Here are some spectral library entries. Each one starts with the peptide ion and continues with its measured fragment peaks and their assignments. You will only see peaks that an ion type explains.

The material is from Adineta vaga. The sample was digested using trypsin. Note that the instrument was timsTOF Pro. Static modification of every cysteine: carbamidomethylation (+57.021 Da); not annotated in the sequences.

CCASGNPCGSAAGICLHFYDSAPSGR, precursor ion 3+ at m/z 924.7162
321.069 23 b2
392.106 21 b3
416.228 9 y4
461.130 5 b4-H2O
479.137 19 b4
574.294 19 y6
633.183 9 b6-NH3
650.205 100 b6
705.317 17 y12(2+)
747.254 8 b7
761.853 6 y13(2+)
790.376 5 y14(2+)
852.391 8 y8
861.397 7 y16(2+)
904.921 6 y17(2+)
918.713 10 precursor-H2O(3+)
919.049 20 precursor-NH3(3+)
919.381 37 precursor-NH3(3+) 13C
933.422 7 y18(2+)
999.448 7 y9
1061.975 76 y20(2+)
1118.981 5 y21(2+)
1147.503 24 y22(2+)
1191.020 21 y23(2+)
1226.543 11 y24(2+)
Assignment confidence: 99%

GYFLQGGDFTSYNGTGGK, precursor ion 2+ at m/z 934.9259
261.154 8 y3
368.161 100 b3
389.219 7 int. FLQ
419.224 22 y5
453.249 10 a4
481.244 29 b4
533.273 18 y6
581.308 21 a5
609.300 24 b5
666.323 8 b6
685.807 18 y14-H2O(2+)
694.814 18 y14(2+)
696.329 9 y7
723.352 10 b7
751.350 18 y15(2+)
783.365 32 y8
816.373 8 y16-NH3(2+)
824.883 9 y16(2+)
825.381 17 y16(2+) 13C
884.405 25 y9
926.401 9 precursor-NH3(2+)
1031.485 13 y10
1086.491 9 b10
1203.524 8 y12
1260.550 53 y13
1371.565 10 y14-NH3
1388.609 17 y14
Assignment confidence: 99%

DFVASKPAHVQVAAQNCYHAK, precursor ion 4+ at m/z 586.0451
235.109 57 a2
263.103 50 b2
355.210 22 y3
362.172 24 b3
477.248 22 b9(2+)
518.277 41 y4
520.245 14 b5
533.288 19 int. PAHVQ
590.811 36 b11(2+)
591.313 45 b11(2+) 13C
607.978 14 y16(3+)
636.801 17 y11-NH3(2+)
640.346 37 b12(2+)
675.864 20 b13(2+)
676.370 24 b13(2+) 13C
678.306 45 y5
792.343 100 y6
847.418 35 y15(2+)
903.386 35 y7-NH3
920.408 34 y7
974.415 20 y8-NH3
991.439 67 y8
1045.460 15 y9-NH3
1062.477 34 y9
Assignment confidence: 99%